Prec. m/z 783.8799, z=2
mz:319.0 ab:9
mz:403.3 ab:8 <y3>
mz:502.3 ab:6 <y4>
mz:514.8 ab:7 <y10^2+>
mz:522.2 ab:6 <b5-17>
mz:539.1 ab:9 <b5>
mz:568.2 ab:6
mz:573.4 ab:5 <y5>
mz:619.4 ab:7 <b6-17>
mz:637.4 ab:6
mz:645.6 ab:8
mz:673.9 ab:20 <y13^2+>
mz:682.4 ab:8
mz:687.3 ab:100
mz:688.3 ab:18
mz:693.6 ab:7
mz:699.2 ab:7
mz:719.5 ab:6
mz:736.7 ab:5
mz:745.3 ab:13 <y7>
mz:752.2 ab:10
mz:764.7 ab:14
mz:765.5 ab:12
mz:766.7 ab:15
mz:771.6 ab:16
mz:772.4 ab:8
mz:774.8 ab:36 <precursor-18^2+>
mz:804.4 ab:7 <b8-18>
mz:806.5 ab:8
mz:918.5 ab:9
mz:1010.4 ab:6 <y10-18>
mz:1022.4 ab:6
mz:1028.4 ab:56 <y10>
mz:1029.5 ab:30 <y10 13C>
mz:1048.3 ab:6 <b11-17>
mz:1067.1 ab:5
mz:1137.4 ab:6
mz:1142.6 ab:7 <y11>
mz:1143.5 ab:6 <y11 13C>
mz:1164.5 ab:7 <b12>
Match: GYFGNPGETAAVLDR
Assignment confidence: 0.99
Other candidates: none
Formula: C69H103N19O23; Theoretical neutral mass: 1565.7474 Da; Precursor error: -1.4 ppm; Explained intensity: 46%; Bonds covered: 7 of 14; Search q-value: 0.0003; Order not fixed by the main ion series: G1-Y2, F3-G4, P6-E8, T9-A10, L13-R15

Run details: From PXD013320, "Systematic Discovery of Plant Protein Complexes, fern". Origin (species): Ceratopteris richardii. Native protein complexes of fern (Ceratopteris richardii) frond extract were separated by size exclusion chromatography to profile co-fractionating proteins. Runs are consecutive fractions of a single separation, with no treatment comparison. Sample details: run type: fraction series; material: frond extract; extract: native extract, size exclusion chromatography. Proteins were proteolysed with trypsin. Spectra were acquired on Orbitrap Fusion. Fragments were measured at unit resolution, so match them within 0.5 m/z.